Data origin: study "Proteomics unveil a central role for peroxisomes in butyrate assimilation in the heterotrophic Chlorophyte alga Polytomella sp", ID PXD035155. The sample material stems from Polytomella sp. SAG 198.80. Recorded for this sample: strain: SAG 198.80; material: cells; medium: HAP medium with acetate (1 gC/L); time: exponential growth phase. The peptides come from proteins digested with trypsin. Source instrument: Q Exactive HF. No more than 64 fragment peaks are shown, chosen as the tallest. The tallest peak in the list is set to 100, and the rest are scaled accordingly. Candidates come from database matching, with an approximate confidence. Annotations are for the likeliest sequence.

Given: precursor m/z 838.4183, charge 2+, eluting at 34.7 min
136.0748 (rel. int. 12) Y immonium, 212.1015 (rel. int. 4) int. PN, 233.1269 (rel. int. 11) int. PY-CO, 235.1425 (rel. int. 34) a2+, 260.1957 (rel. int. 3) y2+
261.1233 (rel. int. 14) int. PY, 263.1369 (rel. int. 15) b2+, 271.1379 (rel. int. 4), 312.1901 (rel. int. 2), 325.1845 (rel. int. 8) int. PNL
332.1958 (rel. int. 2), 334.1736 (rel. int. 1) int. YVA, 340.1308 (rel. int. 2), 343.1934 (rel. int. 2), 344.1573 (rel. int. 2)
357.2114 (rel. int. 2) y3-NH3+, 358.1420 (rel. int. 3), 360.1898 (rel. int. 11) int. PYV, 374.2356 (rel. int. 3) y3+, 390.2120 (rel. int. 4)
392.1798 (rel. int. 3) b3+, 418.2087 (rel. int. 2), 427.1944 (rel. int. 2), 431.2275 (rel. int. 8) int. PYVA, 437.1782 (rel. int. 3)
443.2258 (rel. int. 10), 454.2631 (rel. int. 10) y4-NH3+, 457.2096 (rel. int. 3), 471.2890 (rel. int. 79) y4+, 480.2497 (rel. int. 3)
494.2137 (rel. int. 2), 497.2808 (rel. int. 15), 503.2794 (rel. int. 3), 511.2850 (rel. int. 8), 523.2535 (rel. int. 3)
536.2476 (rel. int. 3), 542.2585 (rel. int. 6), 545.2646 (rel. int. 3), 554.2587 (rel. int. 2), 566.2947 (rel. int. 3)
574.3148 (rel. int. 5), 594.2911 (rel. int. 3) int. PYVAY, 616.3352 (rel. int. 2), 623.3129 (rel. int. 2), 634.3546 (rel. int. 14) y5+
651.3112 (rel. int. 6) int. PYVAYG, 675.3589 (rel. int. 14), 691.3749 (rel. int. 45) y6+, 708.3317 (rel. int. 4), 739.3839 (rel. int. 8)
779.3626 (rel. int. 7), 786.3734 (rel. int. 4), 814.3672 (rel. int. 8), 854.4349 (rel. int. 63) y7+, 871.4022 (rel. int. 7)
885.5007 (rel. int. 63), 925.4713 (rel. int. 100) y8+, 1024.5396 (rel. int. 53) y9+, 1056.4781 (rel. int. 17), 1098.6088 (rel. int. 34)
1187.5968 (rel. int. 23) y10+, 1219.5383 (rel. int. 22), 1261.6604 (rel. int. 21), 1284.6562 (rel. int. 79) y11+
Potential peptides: {"YVEPYVAYGYPNLK": 0.99}
Modifications: none
Formula: C82H114N16O22
Monoisotopic mass: 1674.8294 Da
Precursor error: -4.4 ppm
Matched intensity: 66%
Bonds covered: 11 of 13
Observed mass: 1674.822 Da
Residues whose order the peaks leave open: Y1-V2, L13-K14